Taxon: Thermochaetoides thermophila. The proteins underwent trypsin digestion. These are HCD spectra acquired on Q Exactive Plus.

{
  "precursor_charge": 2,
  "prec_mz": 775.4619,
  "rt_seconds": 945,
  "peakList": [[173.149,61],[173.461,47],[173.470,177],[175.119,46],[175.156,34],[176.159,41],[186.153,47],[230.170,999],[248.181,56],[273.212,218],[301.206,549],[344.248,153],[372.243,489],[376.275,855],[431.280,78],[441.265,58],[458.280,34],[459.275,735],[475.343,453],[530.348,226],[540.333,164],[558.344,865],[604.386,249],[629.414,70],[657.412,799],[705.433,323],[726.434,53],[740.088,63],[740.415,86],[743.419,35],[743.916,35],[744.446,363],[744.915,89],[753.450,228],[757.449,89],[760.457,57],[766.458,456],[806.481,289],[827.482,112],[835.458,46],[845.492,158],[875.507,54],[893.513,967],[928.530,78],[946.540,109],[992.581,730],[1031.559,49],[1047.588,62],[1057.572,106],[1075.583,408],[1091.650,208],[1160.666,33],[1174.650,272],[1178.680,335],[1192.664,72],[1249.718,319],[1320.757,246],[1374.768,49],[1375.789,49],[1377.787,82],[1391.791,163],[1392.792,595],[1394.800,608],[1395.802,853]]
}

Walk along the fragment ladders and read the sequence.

Precursor: m/z 775.4619; charge: 2+; neutral mass: 1548.909 Da.

Reading the y ions from the C-terminus, with water plus a proton (19.018) as the start:
y1 376.275: +357.257 = K(+229.16)
y2 475.343: +99.068 = V
y3 604.386: +129.043 = E
y4 705.433: +101.047 = T
y5 806.481: +101.048 = T
y6 893.513: +87.032 = S
y7 992.581: +99.068 = V
y8 1091.650: +99.069 = V
y9 1178.680: +87.030 = S
y10 1249.718: +71.038 = A
From the last y ion up to MH+: 300.20 = A with the terminal +229.16

b ladder from the N-terminus, baseline proton = 1.007:
b1 301.206: +300.199 = A with the terminal +229.16
b2 372.243: +71.037 = A
b3 459.275: +87.032 = S
b4 558.344: +99.069 = V
b5 657.412: +99.068 = V
b6 744.446: +87.034 = S
b7 845.492: +101.046 = T
b8 946.540: +101.048 = T
b9 1075.583: +129.043 = E
b10 1174.650: +99.067 = V
Last b ion to whole peptide (MH+, less water): 357.26 = K(+229.16)

The spectrum is assigned to [+229.1629]-AASVVSTTEVK[+229.1629], calculated mass 1548.913 Da.

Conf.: 0.99
Marked peaks: whole tag 230.170; y6 893.513; b4 558.344; y1 376.275; b5 657.412; b3 459.275; y7 992.581; b1 301.206; b2 372.243; p-H2O++ 766.458; y2 475.343; b9 1075.583; b6 744.446; y9 1178.680; y4 705.433; y10 1249.718; y5 806.481; b10 1174.650; y3 604.386; a4 530.348; a1 273.212; y8 1091.650; b4-H2O 540.333; b7 845.492; a2 344.248; b7-H2O 827.482; b8 946.540; b9-H2O 1057.572; a3 431.280; b8-H2O 928.530; a5 629.414; a9 1047.588; b3-H2O 441.265; y6-H2O 875.507; b6-H2O 726.434; y9-H2O 1160.666